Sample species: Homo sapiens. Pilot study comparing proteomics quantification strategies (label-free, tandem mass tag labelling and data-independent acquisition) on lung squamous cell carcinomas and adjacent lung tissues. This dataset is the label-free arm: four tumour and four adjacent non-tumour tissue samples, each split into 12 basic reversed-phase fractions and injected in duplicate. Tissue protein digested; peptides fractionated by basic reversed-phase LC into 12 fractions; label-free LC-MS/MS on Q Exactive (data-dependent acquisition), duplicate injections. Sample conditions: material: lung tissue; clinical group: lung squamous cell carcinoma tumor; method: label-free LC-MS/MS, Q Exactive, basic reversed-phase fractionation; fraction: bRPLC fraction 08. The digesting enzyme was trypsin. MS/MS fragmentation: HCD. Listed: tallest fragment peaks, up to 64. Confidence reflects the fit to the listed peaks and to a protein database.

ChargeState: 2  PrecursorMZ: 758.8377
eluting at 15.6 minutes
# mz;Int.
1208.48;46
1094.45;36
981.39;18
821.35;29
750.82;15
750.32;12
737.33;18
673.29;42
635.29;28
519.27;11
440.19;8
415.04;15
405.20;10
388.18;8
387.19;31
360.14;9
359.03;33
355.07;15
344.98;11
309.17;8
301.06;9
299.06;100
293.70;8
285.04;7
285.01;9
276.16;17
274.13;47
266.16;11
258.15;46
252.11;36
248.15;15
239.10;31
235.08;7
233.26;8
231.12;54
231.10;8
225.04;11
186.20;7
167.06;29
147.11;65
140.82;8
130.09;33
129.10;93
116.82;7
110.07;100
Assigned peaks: 147.11 (y1 +K) | 276.16 (y2 +E) | 405.20 (y3 +E) | 635.29 (y5 +TE) | 821.35 (y7 +GE) | 981.39 (y8 +C(cam)) | 1094.45 (y9 +L) | 673.29 (y11(2+) +HN) | 309.17 (b2 +(carb)-KH) | 129.10 (y1-18) | 130.09 (y1-17) | 258.15 (y2-18) | 387.19 (y3-18) | 388.18 (y3-17) | 519.27 (b4-17) | 750.32 (parent-17(2+)) | 252.11 (int(HN)) | 360.14 (int(ETE)) | 110.07 (immonium H) | 750.82 (parent-17(2+) 13C)
Possible sequences: {"(carb)-KHNLC(cam)GETEEEK": 0.99}
Chemical formula: C60H97N19O25S
Calculated monoisotopic mass: 1515.6624 Da
Matched intensity: 55%
Cleavages seen: 9 of 11
Observed mass: 1515.661 Da
Order taken from the database: G6-E7, T8-E9